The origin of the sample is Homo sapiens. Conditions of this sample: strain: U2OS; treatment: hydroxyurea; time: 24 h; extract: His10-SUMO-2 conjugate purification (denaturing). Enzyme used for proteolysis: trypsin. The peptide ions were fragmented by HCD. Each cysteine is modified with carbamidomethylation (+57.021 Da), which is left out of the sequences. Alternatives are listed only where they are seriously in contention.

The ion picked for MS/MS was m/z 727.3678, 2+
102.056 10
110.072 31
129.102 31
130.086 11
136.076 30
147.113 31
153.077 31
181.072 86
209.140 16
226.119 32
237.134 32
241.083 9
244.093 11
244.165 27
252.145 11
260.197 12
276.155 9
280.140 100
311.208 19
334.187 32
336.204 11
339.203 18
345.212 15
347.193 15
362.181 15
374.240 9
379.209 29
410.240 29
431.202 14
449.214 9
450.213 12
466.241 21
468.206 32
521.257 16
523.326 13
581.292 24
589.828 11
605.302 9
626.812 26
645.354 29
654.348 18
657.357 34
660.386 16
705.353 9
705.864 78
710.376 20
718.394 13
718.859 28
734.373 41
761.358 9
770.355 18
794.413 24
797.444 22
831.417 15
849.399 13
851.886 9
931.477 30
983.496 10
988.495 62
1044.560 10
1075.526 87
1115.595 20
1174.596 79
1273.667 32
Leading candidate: (+43.01)-HVVSPEQIATSDK (0.99)
Modified residues: carbamylation on the N-terminus; Calculated mass: 1452.7209 Da; Precursor error: +0.1 ppm; Protein match: Zinc finger protein 644 (ZNF644, Q9H582); Location: 997-1009; Protein's organism: Homo sapiens
Annotated peaks: y1 (147.113), y5 (521.257), y9 (988.495), y10 (1075.526), y11 (1174.596), y12 (1273.667), b1 (181.072), b2 (280.140), b3 (379.209), b4 (466.241), y1-H2O (129.102), y1-NH3 (130.086), a1 (153.077), a2 (252.145), parent-NH3++ (718.859), Imm-E (102.056), Imm-H (110.072)